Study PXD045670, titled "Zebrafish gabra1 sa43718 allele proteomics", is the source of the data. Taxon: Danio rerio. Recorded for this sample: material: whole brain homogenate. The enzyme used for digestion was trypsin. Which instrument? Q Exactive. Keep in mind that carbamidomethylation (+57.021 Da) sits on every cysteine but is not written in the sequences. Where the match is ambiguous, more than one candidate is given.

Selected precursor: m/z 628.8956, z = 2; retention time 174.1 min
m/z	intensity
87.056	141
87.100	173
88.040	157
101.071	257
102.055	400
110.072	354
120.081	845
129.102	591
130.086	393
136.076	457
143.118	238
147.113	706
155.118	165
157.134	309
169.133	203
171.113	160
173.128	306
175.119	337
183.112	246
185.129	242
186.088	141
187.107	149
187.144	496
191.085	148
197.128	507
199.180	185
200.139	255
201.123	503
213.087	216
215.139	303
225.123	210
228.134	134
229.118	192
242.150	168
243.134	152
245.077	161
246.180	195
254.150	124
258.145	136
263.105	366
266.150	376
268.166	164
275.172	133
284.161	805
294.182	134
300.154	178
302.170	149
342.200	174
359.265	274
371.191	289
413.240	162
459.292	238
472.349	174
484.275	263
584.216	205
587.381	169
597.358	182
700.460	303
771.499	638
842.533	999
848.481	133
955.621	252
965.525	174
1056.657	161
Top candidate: LSTLAALDILVK (prob. 99%)
Mods: none; Formula: C58H105N13O17; Calculated monoisotopic mass: 1255.7751 Da; Precursor error: +1.2 ppm; Share of listed intensity explained: 43%; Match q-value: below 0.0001; Observed mass: 1255.777 Da
Fragment matches: Imm-D at 88.040 | y1-H2O at 129.102 | y1-NH3 at 130.086 | y1 at 147.113 | a2 at 173.128 | b2-H2O at 183.112 | b2 at 201.123 | y2 at 246.180 | b3-H2O at 284.161 | ALD internal at 300.154 | b3 at 302.170 | LDI internal at 342.200 | y3 at 359.265 | AALD internal at 371.191 | ALDI internal at 413.240 | y4 at 472.349 | y5 at 587.381 | y6 at 700.460 | y7 at 771.499 | y8 at 842.533 | y9 at 955.621 | y10 at 1056.657